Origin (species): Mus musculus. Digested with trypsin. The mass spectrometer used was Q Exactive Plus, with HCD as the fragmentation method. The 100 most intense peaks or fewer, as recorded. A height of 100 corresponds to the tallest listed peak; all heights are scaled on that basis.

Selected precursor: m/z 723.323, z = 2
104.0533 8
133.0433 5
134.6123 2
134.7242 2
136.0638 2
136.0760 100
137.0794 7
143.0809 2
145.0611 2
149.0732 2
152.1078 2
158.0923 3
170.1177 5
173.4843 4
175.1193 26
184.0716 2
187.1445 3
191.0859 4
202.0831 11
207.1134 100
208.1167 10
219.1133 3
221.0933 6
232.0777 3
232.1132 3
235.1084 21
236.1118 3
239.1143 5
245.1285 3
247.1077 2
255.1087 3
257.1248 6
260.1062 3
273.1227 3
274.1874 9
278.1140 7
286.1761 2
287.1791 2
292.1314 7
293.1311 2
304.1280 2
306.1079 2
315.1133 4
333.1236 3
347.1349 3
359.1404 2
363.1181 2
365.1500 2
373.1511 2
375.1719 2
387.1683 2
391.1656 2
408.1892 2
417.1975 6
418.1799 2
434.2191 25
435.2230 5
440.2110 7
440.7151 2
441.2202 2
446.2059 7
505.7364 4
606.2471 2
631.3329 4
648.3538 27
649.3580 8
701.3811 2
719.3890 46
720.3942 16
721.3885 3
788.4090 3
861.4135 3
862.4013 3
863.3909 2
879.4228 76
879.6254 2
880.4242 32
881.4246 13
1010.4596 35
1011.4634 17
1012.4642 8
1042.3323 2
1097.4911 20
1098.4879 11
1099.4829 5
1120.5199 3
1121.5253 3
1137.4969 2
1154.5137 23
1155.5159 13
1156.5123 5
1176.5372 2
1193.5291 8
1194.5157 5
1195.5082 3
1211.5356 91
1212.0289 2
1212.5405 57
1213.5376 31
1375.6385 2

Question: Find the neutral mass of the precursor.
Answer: From (m/z − 1.00728) × 2 we get 1444.631 Da.

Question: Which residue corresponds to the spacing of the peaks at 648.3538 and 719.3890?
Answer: Subtraction gives 71.0352, which matches the residue mass of alanine (A) (71.0371).

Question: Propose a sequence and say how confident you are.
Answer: {"AYGGSMC(+57.02)AK(+86.04)C(+57.02)VR": "strong"}

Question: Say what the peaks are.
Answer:
m/z 175.1193: y1
m/z 274.1874: y2
m/z 434.2191: y3
m/z 648.3538: y4
m/z 719.3890: y5
m/z 879.4228: y6
m/z 440.2110: y6++
m/z 1010.4596: y7
m/z 505.7364: y7++
m/z 1097.4911: y8
m/z 1154.5137: y9
m/z 1211.5356: y10
m/z 235.1084: b2
m/z 292.1314: b3
m/z 158.0923: y1-NH3
m/z 862.4013: y6-NH3
m/z 1137.4969: y9-NH3
m/z 1193.5291: y10-H2O
m/z 1194.5157: y10-NH3
m/z 207.1134: a2
m/z 145.0611: GS internal
m/z 184.0716: GGS-H2O internal
m/z 202.0831: GGS internal
m/z 221.0933: YG internal
m/z 232.0777: C(+57.02)A internal
m/z 232.1132: C(+57.02)V-CO internal
m/z 260.1062: C(+57.02)V internal
m/z 278.1140: YGG internal
m/z 286.1761: AK(+86.04) internal
m/z 333.1236: GGSM internal
m/z 363.1181: MC(+57.02)A internal
m/z 375.1719: K(+86.04)C(+57.02) internal
m/z 446.2059: C(+57.02)AK(+86.04) internal
m/z 104.0533: M immonium
m/z 133.0433: C(cam) immonium
m/z 136.0760: Y immonium
m/z 137.0794: Y immonium M+1
m/z 208.1167: a2 M+1
m/z 236.1118: b2 M+1
m/z 435.2230: y3 M+1
m/z 440.7151: y6++ M+1
m/z 441.2202: y6++ M+2
m/z 649.3580: y4 M+1
m/z 720.3942: y5 M+1
m/z 880.4242: y6 M+1
m/z 881.4246: y6 M+2
m/z 1011.4634: y7 M+1
m/z 1012.4642: y7 M+2
m/z 1098.4879: y8 M+1
m/z 1099.4829: y8 M+2
m/z 1155.5159: y9 M+1
m/z 1156.5123: y9 M+2
m/z 1212.5405: y10 M+1
m/z 1213.5376: y10 M+2